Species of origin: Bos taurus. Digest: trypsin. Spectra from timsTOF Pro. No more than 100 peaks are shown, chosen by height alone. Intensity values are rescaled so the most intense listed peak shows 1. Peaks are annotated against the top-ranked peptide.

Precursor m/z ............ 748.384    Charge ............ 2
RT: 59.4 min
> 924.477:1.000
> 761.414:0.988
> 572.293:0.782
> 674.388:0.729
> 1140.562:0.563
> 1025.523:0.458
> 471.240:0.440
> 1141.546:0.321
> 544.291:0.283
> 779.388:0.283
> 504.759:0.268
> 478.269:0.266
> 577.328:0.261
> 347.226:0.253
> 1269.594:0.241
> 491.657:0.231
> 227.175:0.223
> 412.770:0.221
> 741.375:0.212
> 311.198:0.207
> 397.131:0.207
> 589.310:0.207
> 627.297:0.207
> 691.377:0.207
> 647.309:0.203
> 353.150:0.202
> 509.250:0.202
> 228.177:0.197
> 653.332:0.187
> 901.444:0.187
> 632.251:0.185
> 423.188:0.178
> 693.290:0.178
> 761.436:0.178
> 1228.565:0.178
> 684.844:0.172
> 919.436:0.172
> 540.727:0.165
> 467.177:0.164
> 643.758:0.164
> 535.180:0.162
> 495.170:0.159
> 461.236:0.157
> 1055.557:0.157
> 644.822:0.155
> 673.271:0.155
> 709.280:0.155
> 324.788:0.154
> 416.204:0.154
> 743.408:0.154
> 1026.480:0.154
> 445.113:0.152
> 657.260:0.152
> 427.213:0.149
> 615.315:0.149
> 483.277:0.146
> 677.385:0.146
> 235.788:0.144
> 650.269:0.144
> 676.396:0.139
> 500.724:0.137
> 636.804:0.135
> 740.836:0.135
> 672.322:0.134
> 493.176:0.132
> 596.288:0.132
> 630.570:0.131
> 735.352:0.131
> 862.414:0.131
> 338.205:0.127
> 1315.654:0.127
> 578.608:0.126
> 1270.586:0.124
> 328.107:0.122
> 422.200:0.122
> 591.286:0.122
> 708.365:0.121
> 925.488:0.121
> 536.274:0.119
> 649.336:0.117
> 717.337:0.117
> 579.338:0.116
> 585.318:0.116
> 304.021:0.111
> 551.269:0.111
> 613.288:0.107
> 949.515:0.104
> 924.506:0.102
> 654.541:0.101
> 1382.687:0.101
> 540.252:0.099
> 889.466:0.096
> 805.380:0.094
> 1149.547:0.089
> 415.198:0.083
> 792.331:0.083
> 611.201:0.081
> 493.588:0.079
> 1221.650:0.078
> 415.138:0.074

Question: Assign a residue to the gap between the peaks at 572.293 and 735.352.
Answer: Observed 163.059, residue mass 163.063, matched to tyrosine (Y).

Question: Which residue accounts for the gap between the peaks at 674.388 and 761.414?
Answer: Subtraction gives 87.026, which matches the residue mass of serine (S) (87.032).

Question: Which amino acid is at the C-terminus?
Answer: Lysine, written K.

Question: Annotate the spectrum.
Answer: {"347.226": "y(3) +VTK", "478.269": "y(4) +M", "577.328": "y(5) +V", "674.388": "y(6) +P", "761.414": "y(7) +S", "924.477": "y(8) +Y", "1025.523": "y(9) +T", "1140.562": "y(10) +D", "1269.594": "y(11) +E", "1382.687": "y(12) +L", "227.175": "b(2) +LL", "471.240": "b(4) +ED", "572.293": "b(5) +T", "735.352": "b(6) +Y", "919.436": "b(8) +SP", "1149.547": "b(10) +VM", "461.236": "y(4)-NH3", "743.408": "y(7)-H2O", "504.759": "y(9)-NH3(2+)", "338.205": "b(3)-H2O", "717.337": "b(6)-H2O", "901.444": "b(8)-H2O", "544.291": "a(5)", "415.198": "int SPVM", "467.177": "int DTYS", "925.488": "y(8) iso1"}

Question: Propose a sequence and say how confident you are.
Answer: LLEDTYSPVMVTK (firm, 99%)

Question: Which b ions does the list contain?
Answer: b2, b4, b5, b6, b8 and b10.

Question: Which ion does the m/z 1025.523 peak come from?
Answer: At m/z 1025.523: y(9), corresponding to the last 9 residues (TYSPVMVTK), charge 1+.

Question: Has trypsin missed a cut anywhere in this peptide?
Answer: Missed sites: 0.